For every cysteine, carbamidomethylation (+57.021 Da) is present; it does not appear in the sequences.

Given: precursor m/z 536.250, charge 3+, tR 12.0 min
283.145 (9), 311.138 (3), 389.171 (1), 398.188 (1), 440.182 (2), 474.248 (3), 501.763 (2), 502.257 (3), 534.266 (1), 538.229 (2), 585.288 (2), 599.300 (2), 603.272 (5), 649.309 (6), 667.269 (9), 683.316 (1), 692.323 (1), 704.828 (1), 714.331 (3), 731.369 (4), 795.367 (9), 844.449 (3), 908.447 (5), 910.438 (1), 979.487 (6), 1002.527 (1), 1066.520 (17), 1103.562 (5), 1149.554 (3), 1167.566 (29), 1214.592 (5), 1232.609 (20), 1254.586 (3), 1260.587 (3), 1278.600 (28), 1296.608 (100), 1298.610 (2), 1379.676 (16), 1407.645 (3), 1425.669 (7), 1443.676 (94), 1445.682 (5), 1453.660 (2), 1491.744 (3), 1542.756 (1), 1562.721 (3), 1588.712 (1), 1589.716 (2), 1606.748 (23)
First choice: YFETSALKEDM(ox)TR
Confidence: near certain, 99%
Competing matches: none
Modified residues: oxidation on M11
Formula: C69H107N17O25S
Explained intensity: 87%
Cleavages seen: 9 of 12
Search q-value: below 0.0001
Source protein: Microtubule-associated protein 2 (Map2, P20357)
Location: 570-582
Organism: Mus musculus
Order not shown by the fragments: D10-R13
Fragment matches: y11 = 1296.608, y12 = 1443.676, y10 = 1167.566, y11-H2O = 1278.600, p = 1606.748, y11-CH4SO = 1232.609, y9 = 1066.520, y12-CH4SO = 1379.676, y6 = 795.367, y5 = 667.269, a2 = 283.145, y12-H2O = 1425.669, y8 = 979.487, y5-CH4SO = 603.272, y7 = 908.447, y10-CH4SO = 1103.562, y6-CH4SO = 731.369, y7-CH4SO = 844.449, y10-H2O = 1149.554, b2 = 311.138, b3 = 440.182, y4 = 538.229, y9-CH4SO = 1002.527, y6 2+ = 398.188

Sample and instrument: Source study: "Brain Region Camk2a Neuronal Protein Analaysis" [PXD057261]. Source species: Mus musculus. Experimental condition: extract: BONCAT-labelled protein enrichment (DBCO beads). Enzyme: trypsin. Source instrument: timsTOF Pro.